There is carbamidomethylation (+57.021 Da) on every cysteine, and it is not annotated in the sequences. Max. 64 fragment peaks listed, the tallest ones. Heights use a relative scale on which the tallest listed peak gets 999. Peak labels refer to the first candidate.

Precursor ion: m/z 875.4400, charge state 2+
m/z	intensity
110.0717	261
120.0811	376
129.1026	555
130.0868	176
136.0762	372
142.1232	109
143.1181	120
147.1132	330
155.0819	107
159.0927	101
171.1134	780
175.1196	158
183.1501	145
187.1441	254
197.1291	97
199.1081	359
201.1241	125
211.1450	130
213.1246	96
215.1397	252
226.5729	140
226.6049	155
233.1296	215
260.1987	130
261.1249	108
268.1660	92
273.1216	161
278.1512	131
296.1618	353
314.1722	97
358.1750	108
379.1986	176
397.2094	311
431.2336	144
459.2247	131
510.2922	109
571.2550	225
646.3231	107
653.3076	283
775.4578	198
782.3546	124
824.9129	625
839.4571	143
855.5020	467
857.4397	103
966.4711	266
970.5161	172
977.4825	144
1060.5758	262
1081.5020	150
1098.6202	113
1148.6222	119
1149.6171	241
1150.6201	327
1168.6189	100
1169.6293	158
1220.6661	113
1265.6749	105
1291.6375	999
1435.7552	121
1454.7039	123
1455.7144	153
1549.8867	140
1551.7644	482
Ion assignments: 1291.64: y11 | 171.11: a2 | 824.91: y14++ | 1551.76: y13 | 136.08: immonium Y | 199.11: b2 | 296.16: b3 | 397.21: int PLDA | 653.31: y5 | 966.47: y8 | 175.12: y1 | 1455.71: y12 iso1 | 1081.50: y9 | 431.23: a4 | 278.15: b3-H2O | 459.22: b4 | 782.35: y6 | 1454.70: y12 | 510.29: int PLDAL | 358.18: int PPY | 646.32: y11++ | 314.17: int ALE | 268.17: a3
Candidates, best first:
#1 TPPYPLDALEPYMSR (confidence 0.90)
PTMs: none
Elemental formula: C80H120N18O24S
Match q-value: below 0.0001
Order taken from the database: P5-L6, A8-L9, P11-S14

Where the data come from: This sample is of Arabidopsis thaliana origin. Digestion of the proteins employed trypsin. Fragment spectra were generated by HCD and measured on Orbitrap Exploris 240.